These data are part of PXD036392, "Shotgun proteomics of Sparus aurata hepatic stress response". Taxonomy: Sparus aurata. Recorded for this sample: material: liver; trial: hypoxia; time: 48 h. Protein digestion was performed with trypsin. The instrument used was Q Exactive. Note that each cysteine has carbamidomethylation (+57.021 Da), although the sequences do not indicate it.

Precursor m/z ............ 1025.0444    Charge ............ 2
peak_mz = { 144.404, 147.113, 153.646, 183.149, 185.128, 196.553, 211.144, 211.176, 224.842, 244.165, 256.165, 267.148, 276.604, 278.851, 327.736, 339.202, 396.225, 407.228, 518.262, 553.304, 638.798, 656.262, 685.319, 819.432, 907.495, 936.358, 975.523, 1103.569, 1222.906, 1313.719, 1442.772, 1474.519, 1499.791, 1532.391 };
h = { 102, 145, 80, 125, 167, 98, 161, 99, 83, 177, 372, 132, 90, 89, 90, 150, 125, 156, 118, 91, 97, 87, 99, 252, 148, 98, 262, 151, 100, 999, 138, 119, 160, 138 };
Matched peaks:
147.113 → y1
244.165 → y2
407.228 → y3
819.432 → y8
975.523 → y10
1313.719 → y13
1442.772 → y14
1499.791 → y15
185.128 → b2
256.165 → b3
518.262 → y4-NH3
183.149 → internal PI-CO
211.144 → internal PI
339.202 → internal PIQ
396.225 → internal PIQG
Call: IAAFFGEPIQGVGGAVQYPK
Assignment confidence: 0.99
Modifications: none; Calculated mass: 2048.0731 Da; Precursor error: +0.6 ppm; Share of listed intensity explained: 64%; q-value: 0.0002; Neutral mass: 2048.074 Da; Stretches of unproven order: I1-A2, P8-Q10, G11-V12, G13-Q17